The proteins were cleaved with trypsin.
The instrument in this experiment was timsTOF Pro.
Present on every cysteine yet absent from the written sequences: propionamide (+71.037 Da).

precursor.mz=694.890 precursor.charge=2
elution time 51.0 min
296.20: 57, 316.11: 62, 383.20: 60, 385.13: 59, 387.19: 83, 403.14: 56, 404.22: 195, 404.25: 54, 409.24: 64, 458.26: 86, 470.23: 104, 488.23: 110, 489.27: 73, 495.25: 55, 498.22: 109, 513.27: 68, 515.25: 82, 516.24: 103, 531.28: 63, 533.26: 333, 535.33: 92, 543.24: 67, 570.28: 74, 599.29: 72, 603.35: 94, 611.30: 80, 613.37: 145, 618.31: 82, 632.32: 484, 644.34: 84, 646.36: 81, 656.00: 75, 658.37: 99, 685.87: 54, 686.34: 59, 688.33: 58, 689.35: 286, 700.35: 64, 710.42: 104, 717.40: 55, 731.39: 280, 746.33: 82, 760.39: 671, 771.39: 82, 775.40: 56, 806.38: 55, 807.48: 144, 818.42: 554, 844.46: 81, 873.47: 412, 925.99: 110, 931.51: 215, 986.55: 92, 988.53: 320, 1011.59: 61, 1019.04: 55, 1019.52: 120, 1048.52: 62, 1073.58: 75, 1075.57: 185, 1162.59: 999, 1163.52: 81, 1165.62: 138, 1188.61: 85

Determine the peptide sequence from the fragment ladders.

The precursor at m/z 694.890 with charge 2+ has a neutral mass of 1387.765 Da.

For the y series, read from the C-terminus and start from water plus a proton (19.018):
y 404.22: +385.20 = a gap of unknown composition
y 533.26: +129.04 = E
y 632.32: +99.06 = V
y 731.39: +99.07 = V
y 818.42: +87.03 = S
y 931.51: +113.09 = L/I
y 988.53: +57.02 = G
y 1075.57: +87.04 = S
y 1162.59: +87.02 = S
Gap from the last y ion to MH+: 226.18 = tentatively L/I + L/I

b ions read from the N-terminal end; the starting point is a proton (1.007):
b 458.26: +457.25 = a gap of unknown composition
b 658.37: +200.11 = a gap consistent with L/I + S, or T + V

These singly charged ions give only part of the sequence: (226.18 Da)SSGLSVVE(385.20 Da). Read L as L or I.

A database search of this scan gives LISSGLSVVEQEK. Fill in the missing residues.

226.18: LI, 226.168 by calculation
385.20: QEK, 385.196 by calculation
Peptide mass: 1387.756 Da (calculated).

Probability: 0.99
Fragment matches: 404.22 y3; 533.26 y4; 632.32 y5; 731.39 y6; 818.42 y7; 931.51 y8; 988.53 y9; 1075.57 y10; 1162.59 y11; 458.26 b5; 658.37 b7; 387.19 y3-17; 515.25 y4-18; 516.24 y4-17; 296.20 b3-18